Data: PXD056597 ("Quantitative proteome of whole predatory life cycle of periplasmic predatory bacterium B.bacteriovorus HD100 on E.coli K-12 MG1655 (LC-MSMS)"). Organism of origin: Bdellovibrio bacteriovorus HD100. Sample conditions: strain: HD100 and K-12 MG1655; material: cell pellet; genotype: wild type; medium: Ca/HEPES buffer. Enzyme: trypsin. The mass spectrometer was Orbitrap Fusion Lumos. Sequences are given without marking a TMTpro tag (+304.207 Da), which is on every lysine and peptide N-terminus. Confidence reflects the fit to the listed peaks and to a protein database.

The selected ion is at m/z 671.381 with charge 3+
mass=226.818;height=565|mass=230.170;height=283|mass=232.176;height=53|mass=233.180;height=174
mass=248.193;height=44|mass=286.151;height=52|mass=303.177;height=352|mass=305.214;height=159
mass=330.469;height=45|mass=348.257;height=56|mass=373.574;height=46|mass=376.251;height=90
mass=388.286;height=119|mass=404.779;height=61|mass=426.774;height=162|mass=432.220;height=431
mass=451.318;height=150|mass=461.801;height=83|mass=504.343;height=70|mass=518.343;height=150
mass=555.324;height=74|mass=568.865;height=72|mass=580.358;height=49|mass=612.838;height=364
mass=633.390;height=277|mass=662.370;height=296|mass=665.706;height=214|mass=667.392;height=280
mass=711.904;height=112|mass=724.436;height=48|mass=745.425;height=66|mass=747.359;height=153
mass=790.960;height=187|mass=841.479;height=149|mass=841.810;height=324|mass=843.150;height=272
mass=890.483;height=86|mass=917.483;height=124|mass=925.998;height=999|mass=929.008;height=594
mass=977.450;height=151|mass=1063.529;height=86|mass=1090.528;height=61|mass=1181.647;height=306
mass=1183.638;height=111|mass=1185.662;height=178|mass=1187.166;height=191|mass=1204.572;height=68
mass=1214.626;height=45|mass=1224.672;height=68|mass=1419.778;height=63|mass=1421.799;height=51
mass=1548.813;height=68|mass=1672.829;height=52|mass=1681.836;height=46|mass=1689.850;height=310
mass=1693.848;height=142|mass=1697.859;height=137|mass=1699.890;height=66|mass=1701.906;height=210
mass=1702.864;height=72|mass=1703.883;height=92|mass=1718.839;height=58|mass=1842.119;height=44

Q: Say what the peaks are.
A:
| m/z | ion |
|---|---|
| 286.151 | y2-NH3 |
| 303.177 | y2 |
| 305.214 | whole tag |
| 348.257 | a1 |
| 376.251 | b1 |
| 404.779 | b2^2 |
| 432.220 | y3 |
| 461.801 | b3^2 |
| 518.343 | b4^2 |
| 568.865 | b5^2 |
| 633.390 | b6^2 |
| 665.706 | parent-NH3^3 |
| 724.436 | b8-H2O^2 |
| 747.359 | y6 |
| 790.960 | b9^2 |
| 977.450 | y8 |
| 1090.528 | y9 |
| 1204.572 | y10 |

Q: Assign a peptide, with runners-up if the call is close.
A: {"AKNITELSDEQR": "99%"}